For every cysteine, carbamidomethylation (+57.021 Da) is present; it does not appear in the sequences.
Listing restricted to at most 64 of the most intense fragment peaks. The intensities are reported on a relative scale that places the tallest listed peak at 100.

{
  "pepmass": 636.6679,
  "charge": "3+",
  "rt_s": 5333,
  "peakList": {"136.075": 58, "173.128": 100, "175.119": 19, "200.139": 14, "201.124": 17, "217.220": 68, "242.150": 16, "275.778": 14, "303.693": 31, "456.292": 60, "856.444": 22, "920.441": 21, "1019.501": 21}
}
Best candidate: SLYGLNLQVSTM(ox)EPALR (0.90)
PTMs: oxidation on M12 | Elemental formula: C83H138N22O27S | Monoisotopic mass: 1906.9822 Da | Mass error: -0.2 ppm | Bond coverage: 5 of 16 | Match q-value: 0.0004 | From protein: ABC transporter permease/substrate-binding protein (IGS65_002775, A0AAX1K3S1) | Organism: Streptococcus mutans | Neutral mass: 1906.982 Da | Order taken from the database: S1-L2, Y3-Q8, S10-E13, P14-L16
Assigned peaks: 136.08 imm. Y | 173.13 a2 | 175.12 y1 | 201.12 b2 | 242.15 LQ internal | 456.29 y4 | 920.44 y8 | 1019.50 y9

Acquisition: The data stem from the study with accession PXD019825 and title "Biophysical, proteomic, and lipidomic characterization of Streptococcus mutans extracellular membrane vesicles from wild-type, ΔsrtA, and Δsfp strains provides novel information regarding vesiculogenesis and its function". Derived from Streptococcus mutans serotype C. Proteins were subjected to digestion with trypsin. For these measurements the instrument was Q Exactive HF.